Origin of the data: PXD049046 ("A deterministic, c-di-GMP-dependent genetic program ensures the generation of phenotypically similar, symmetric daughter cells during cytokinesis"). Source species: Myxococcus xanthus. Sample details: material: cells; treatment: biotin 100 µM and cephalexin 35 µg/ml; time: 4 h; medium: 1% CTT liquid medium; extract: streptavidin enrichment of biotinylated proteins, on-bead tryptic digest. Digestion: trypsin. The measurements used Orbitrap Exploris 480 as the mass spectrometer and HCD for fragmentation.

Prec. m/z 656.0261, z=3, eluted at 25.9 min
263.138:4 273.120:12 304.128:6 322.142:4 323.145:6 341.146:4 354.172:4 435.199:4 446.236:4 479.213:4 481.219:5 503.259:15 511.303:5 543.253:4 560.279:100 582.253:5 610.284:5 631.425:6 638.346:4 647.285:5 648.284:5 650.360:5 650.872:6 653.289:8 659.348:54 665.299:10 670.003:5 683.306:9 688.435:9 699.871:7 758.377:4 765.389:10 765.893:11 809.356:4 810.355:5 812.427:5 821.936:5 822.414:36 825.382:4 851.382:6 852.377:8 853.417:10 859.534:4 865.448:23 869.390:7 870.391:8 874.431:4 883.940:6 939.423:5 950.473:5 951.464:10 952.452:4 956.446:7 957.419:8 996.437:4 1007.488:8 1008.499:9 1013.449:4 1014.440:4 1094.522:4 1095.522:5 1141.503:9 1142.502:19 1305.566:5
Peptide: TPAPDQPPFVEVGSIVK(cam)K (very low, 30%); else another sequence or form (moderate, 70%)
Observed mass: 1965.056 Da
Peak annotations: 610.284 (b6), 631.425 (y5), 650.360 (prec-NH3^3), 688.435 (y6), 951.464 (b9)